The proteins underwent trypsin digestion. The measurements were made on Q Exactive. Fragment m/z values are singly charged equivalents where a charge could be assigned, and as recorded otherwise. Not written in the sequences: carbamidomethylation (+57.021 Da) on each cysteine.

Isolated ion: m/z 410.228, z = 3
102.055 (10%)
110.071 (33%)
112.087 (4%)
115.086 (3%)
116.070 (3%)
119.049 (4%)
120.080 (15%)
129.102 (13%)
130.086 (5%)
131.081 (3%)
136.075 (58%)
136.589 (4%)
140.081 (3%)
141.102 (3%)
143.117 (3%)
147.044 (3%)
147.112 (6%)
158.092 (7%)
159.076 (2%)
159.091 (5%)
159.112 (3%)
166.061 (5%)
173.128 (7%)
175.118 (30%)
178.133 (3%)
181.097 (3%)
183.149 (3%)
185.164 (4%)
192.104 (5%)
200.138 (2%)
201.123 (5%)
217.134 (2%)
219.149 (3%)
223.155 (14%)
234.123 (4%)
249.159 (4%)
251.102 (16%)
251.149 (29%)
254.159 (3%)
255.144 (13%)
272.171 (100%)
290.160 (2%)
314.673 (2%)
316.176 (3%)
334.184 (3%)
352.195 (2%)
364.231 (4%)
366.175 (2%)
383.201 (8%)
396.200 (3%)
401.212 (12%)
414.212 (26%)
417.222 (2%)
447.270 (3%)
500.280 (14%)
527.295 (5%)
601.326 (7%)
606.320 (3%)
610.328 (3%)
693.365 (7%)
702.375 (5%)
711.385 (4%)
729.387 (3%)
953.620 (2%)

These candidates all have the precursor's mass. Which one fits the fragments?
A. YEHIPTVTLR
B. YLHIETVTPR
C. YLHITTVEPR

The answer is C. Matching the b and y ions to the spectrum gives 1 for A, 6 for B and 11 for C.

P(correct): 99%
Fragment annotation: 272.171 y2, 136.075 imm Y, 110.071 imm H, 175.118 y1, 251.149 internal-LH, 414.212 b3, 223.155 internal-LH-CO, 500.280 y4, 255.144 y2-NH3, 401.212 y3, 102.055 imm E, 383.201 y3-H2O, 158.092 y1-NH3, 173.128 internal-TV-CO, 601.326 y5, 527.295 b4, 192.104 y3-H2O++, 201.123 internal-TV, 702.375 y6, 249.159 a2, 136.589 y2++, 711.385 b6-H2O, 364.231 internal-LHI, 112.087 imm R-NH3, 610.328 b5-H2O, 396.200 b3-H2O, 254.159 y2-H2O, 334.184 internal-HIT-H2O, 729.387 b6, 314.673 b5++, 352.195 internal-HIT